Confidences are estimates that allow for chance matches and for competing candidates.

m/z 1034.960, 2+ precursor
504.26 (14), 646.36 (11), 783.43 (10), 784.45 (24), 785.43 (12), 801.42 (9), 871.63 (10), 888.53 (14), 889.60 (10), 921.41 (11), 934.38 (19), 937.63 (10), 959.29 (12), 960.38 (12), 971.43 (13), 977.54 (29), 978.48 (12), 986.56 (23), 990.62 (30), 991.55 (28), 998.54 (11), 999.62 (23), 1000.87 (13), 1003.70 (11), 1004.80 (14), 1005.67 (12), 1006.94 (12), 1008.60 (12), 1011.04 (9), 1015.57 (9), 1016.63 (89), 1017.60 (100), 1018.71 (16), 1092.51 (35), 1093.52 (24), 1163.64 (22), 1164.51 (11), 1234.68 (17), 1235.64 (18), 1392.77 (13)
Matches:
#1 AMSTGTQSAAAGGGGSMAASGAGGR | strong, 90%
Chemical formula: C78H133N29O33S2
Calculated monoisotopic mass: 2067.9062 Da
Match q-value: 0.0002
Organism: Chlamydomonas reinhardtii
Assignments:
ion	m/z
y6	504.26
y8	646.36
b10-18	888.53
b10-18 M+1	889.60
y11	921.41
b11	977.54
y24^2+	999.62
b12-18	1016.63
b12-17 or y13-18	1017.60
y14	1092.51
y14 M+1	1093.52
y15	1163.64
y15 M+1	1164.51
y16	1234.68
y18	1392.77

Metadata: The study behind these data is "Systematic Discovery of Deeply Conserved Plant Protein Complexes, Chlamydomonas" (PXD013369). This one is from Chlamydomonas reinhardtii. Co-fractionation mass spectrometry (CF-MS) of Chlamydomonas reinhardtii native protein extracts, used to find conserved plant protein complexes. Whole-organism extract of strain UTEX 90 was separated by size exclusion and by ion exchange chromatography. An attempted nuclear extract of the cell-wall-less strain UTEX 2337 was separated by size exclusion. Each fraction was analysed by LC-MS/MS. The sample: run type: fraction series; material: whole cells; fraction: 50. For digestion, trypsin was used. How were the ions fragmented? By CID. Fragment tolerance: 0.5 m/z.